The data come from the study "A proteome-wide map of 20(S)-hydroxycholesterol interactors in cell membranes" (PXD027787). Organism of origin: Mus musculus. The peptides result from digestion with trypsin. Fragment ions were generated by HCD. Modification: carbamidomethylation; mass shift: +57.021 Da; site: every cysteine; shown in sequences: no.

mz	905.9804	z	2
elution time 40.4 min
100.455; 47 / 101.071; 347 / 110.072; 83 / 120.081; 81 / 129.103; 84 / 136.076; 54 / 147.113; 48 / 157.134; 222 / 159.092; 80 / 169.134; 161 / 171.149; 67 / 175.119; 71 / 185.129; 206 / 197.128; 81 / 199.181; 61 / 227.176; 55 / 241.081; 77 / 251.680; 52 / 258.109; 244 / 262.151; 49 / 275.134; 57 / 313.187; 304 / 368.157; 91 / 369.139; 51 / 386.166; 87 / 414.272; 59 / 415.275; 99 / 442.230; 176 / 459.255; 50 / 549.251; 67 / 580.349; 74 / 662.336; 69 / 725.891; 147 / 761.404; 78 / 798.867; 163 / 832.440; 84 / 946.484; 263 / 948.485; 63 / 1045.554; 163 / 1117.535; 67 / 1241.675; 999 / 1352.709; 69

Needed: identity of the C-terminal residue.
Lysine, i.e. K.

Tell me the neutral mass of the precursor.
The value is 1809.946 Da, the product of (m/z − 1.00728) and 2.

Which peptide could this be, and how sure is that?
ALQEQPVVNAVIDDATK
P(correct): 0.99
Alternatives: n/a

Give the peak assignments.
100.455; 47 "?" / 101.071; 347 "immonium Q" / 110.072; 83 "?" / 120.081; 81 "?" / 129.103; 84 "y1-H2O" / 136.076; 54 "?" / 147.113; 48 "y1" / 157.134; 222 "a2" / 159.092; 80 "?" / 169.134; 161 "internal PV-CO" / 171.149; 67 "?" / 175.119; 71 "?" / 185.129; 206 "b2" / 197.128; 81 "internal PV" / 199.181; 61 "?" / 227.176; 55 "?" / 241.081; 77 "?" / 251.680; 52 "?" / 258.109; 244 "internal QE" / 262.151; 49 "?" / 275.134; 57 "?" / 313.187; 304 "b3" / 368.157; 91 "internal QEQ-H2O" / 369.139; 51 "?" / 386.166; 87 "internal QEQ" / 414.272; 59 "?" / 415.275; 99 "?" / 442.230; 176 "b4" / 459.255; 50 "?" / 549.251; 67 "y5" / 580.349; 74 "internal PVVNAV" / 662.336; 69 "y6" / 725.891; 147 "?" / 761.404; 78 "y7" / 798.867; 163 "?" / 832.440; 84 "y8" / 946.484; 263 "y9" / 948.485; 63 "?" / 1045.554; 163 "y10" / 1117.535; 67 "?" / 1241.675; 999 "y12" / 1352.709; 69 "y13-NH3"